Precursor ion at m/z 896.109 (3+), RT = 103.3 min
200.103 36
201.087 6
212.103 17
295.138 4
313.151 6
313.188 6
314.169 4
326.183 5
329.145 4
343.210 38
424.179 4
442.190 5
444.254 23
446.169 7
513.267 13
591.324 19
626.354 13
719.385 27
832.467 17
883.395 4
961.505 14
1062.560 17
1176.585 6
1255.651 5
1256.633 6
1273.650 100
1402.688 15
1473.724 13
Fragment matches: {"200.103": "b(2)", "201.087": "int. EA", "212.103": "int. PN", "295.138": "int. PNT-H2O", "313.151": "int. PNT", "313.188": "b(3)", "314.169": "int. IEA", "326.183": "y(3)-NH3", "329.145": "int. DAAA", "343.210": "y(3)", "442.190": "int. EPNT", "444.254": "y(4)", "446.169": "int. GSWD", "513.267": "b(5)", "591.324": "y(5)", "626.354": "b(6)", "719.385": "y(6)", "832.467": "y(7)", "961.505": "y(8)", "1062.560": "y(9)", "1176.585": "y(10)", "1255.651": "y(11)-H2O", "1256.633": "y(11)-NH3", "1273.650": "y(11)", "1402.688": "y(12)", "1473.724": "y(13)"}
What it could be:
1. AQIEALGSWDAAAEPNTEIQFTPAR (0.99)
Elemental formula: C118H180N32O40
Matched intensity: 98%
Bonds covered: 15 of 24
Precursor neutral mass: 2685.305 Da
Residues whose order the peaks leave open: A1-Q2, E4-A5, G7-A12, P23-R25

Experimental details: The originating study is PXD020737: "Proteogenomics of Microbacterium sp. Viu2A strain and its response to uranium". Organism of origin: Microbacterium sp. Sample conditions: strain: Viu2A. Protein digestion was performed with trypsin. The data come from Q Exactive HF.